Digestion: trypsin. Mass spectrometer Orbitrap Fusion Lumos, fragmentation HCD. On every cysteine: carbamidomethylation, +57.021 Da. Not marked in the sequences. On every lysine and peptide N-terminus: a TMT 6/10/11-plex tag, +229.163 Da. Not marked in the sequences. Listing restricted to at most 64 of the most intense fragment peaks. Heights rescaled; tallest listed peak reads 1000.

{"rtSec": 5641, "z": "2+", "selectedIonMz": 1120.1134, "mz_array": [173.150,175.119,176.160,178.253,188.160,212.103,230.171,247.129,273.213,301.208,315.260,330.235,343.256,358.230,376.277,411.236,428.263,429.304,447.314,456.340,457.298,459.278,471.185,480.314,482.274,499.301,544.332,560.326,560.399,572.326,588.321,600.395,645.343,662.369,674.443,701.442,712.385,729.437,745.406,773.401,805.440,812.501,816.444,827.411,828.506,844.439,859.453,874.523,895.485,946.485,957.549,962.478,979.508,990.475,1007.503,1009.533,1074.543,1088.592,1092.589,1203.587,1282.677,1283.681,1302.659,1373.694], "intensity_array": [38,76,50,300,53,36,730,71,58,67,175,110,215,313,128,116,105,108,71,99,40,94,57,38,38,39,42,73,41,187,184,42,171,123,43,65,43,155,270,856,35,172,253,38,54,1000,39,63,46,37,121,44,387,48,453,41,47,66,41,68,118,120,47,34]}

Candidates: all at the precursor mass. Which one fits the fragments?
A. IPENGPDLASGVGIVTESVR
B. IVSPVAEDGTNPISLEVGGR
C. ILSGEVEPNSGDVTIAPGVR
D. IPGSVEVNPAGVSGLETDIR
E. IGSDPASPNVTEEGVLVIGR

Best fit: C

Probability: 99%
Fragment annotation: cleaved tag = 230.171 | b1 = 343.256 | a1 = 315.260 | y8 = 812.501 | b5 = 729.437 | b7 = 957.549 | y13 M+1 = 1283.681 | y13 = 1282.677 | y4-NH3 = 411.236 | y4 = 428.263 | b2 = 456.340 | y1 = 175.119 | a5 = 701.442 | b6 = 828.506 | b4 = 600.395 | y5 = 499.301 | y5-NH3 = 482.274